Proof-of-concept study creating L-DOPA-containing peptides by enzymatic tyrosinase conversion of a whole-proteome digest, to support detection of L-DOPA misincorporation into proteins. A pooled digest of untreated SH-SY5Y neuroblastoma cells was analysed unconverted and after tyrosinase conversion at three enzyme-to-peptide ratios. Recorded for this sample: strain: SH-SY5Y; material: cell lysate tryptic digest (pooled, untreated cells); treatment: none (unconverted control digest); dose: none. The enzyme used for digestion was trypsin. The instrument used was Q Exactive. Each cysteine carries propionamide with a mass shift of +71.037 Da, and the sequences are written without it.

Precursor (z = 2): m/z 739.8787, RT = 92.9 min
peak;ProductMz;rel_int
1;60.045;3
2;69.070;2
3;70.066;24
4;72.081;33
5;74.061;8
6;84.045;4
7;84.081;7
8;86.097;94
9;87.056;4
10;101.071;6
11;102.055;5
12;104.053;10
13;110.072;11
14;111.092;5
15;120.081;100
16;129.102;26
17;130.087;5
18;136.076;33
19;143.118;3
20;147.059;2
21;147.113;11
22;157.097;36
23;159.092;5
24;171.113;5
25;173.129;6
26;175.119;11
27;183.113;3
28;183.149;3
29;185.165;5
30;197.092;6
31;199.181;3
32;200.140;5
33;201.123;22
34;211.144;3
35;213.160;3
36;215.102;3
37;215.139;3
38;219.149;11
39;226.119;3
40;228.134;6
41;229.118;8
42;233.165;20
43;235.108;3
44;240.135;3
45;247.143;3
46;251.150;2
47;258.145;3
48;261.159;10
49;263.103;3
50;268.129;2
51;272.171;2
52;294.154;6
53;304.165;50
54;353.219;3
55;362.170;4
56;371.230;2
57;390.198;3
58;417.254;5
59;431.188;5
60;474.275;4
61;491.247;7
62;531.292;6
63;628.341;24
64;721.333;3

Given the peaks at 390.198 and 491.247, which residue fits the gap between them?
Difference 101.049, in line with threonine (T) (residue mass 101.048).

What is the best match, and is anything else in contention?
[+43.0058]-LFIGGLNTETNEK [90%]

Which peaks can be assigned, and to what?
147.113: y1
390.198: y3
491.247: y4
721.333: y6
157.097: b1
304.165: b2
417.254: b3
474.275: b4
531.292: b5
130.087: y1-NH3
258.145: y2-H2O
129.102: a1
143.118: internal-IG-CO
171.113: internal-IG
200.140: internal-LN-CO
228.134: internal-LN
233.165: internal-FI-CO
261.159: internal-FI
74.061: Imm-T
84.045: Imm-E-H2O
84.081: Imm-K-NH3
86.097: Imm-L/I
87.056: Imm-N
102.055: Imm-E
120.081: Imm-F

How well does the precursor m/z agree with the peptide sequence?
Calculation gives m/z 739.8779, hence an error of +1.1 ppm.

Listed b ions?
b1, b2, b3, b4 and b5.

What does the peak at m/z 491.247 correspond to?
It is y4 at m/z 491.247: the last 4 residues (TNEK), charge 1+.

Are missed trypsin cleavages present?
No missed sites.